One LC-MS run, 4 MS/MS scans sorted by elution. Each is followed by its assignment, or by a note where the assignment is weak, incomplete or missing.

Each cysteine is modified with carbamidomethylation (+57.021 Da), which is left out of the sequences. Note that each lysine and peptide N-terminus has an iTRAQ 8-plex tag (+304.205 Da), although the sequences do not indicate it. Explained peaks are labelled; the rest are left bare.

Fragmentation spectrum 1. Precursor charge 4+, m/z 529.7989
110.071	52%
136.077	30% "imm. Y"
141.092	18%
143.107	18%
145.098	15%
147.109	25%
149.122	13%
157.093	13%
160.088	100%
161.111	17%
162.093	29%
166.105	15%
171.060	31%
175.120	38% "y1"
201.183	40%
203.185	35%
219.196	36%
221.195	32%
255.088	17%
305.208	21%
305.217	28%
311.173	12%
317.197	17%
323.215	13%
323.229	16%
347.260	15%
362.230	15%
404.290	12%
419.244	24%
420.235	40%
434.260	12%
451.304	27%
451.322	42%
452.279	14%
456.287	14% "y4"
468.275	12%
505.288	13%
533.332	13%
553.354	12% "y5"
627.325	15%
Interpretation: MYSYPARVPPPPPIAR - 40%

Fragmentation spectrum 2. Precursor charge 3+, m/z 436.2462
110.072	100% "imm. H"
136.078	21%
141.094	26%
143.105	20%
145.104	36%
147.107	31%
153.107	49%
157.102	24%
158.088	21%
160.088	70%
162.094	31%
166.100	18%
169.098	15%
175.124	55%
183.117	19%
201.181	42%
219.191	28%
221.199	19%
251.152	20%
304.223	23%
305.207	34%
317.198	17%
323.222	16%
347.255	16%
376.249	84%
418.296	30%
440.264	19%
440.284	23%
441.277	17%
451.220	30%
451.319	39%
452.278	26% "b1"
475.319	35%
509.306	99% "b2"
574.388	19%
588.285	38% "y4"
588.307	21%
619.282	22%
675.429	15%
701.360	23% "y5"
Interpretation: FGPLHFER - 55%

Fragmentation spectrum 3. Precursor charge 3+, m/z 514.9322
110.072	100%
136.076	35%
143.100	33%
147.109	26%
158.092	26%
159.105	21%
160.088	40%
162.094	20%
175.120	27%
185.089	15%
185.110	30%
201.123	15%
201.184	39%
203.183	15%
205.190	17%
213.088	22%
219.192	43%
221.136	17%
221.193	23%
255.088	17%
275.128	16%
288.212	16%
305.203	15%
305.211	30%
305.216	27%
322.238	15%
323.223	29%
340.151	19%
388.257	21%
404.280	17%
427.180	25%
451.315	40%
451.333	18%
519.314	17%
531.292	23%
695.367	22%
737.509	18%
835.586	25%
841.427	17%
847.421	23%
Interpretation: no reliable match

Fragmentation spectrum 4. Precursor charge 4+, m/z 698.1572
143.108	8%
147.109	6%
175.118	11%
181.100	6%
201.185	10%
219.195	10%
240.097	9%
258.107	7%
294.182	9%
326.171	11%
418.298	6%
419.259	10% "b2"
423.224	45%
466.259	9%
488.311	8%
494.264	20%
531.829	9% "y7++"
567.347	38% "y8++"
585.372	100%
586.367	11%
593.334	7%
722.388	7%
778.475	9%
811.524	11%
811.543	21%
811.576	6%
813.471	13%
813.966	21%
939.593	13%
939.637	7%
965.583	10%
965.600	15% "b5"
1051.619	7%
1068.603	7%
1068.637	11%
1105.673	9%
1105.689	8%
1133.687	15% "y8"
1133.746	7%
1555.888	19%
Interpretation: GGKGGFGSMLRALGAQIEK - 30%

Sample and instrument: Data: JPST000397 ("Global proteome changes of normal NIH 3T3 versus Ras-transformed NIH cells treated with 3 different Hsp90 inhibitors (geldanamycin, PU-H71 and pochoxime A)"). Sample organism: Mus musculus. Enzymatic digestion was performed using trypsin. Acquisition was done on TripleTOF 5600.